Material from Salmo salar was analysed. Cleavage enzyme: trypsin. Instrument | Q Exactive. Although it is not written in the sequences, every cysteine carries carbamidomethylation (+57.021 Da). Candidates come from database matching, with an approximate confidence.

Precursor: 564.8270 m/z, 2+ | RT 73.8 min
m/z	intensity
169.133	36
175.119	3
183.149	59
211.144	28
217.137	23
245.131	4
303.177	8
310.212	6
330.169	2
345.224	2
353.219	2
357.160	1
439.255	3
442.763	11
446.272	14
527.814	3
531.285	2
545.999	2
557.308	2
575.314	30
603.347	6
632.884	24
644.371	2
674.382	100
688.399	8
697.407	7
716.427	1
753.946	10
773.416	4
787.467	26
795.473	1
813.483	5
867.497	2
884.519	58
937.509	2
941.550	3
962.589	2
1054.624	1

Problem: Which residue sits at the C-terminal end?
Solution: It is alanine (A).

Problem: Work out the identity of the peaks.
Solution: 183.149 internal-PI-CO, 211.144 internal-PI, 217.137 a2, 245.131 b2, 310.212 internal-PIV, 345.224 y3, 439.255 internal-PIVE, 442.763 y8++, 446.272 y4, 557.308 y5-H2O, 575.314 y5, 674.382 y6, 787.467 y7, 867.497 y8-NH3, 884.519 y8

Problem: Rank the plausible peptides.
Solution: LMPIVETVRA (0.99)

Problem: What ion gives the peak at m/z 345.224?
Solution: The m/z 345.224 peak is y3, meaning the last 3 residues (VRA), charge 1+.

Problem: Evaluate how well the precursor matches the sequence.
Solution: Calc. m/z 564.8259, error +1.9 ppm.

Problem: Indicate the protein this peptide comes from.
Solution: Apolipoprotein A-I (APOA1, B5XBH3), residues 183 to 192.